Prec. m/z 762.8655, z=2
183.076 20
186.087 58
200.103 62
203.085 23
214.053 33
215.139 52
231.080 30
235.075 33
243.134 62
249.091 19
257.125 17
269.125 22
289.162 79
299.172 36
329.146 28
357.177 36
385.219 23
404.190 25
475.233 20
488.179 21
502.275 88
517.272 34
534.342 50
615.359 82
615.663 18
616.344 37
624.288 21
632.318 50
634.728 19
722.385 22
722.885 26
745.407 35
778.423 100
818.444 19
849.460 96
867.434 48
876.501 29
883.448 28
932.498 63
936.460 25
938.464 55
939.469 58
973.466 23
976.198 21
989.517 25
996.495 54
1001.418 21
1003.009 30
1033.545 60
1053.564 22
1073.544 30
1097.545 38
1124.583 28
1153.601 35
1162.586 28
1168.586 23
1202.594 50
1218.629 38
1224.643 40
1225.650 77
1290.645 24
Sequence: M[Oxidation]SGAGNDFIVIDNR (0.80)
Observed mass: 1523.716 Da
Peak annotations:
183.076 20 none
186.087 58 none
200.103 62 none
203.085 23 none
214.053 33 none
215.139 52 none
231.080 30 none
235.075 33 b_2
243.134 62 none
249.091 19 none
257.125 17 none
269.125 22 none
289.162 79 y_2
299.172 36 none
329.146 28 none
357.177 36 none
385.219 23 none
404.190 25 y_3
475.233 20 none
488.179 21 none
502.275 88 none
517.272 34 y_4
534.342 50 none
615.359 82 none
615.663 18 none
616.344 37 y_5
624.288 21 none
632.318 50 none
634.728 19 none
722.385 22 none
722.885 26 none
745.407 35 none
778.423 100 none
818.444 19 none
849.460 96 none
867.434 48 none
876.501 29 y_7
883.448 28 none
932.498 63 none
936.460 25 none
938.464 55 none
939.469 58 none
973.466 23 none
976.198 21 none
989.517 25 none
996.495 54 none
1001.418 21 none
1003.009 30 none
1033.545 60 none
1053.564 22 none
1073.544 30 none
1097.545 38 none
1124.583 28 none
1153.601 35 none
1162.586 28 y_10
1168.586 23 none
1202.594 50 none
1218.629 38 none
1224.643 40 none
1225.650 77 none
1290.645 24 y_12

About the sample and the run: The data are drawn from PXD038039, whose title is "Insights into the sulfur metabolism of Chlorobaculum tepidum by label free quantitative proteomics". Sample origin: Chlorobaculum tepidum TLS. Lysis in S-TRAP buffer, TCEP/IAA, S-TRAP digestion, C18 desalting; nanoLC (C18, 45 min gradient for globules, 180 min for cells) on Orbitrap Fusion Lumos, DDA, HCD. Experimental condition: material: whole cell lysate; time: 40 hours post incubation. Digest: trypsin. The technique used to fragment the peptides was HCD.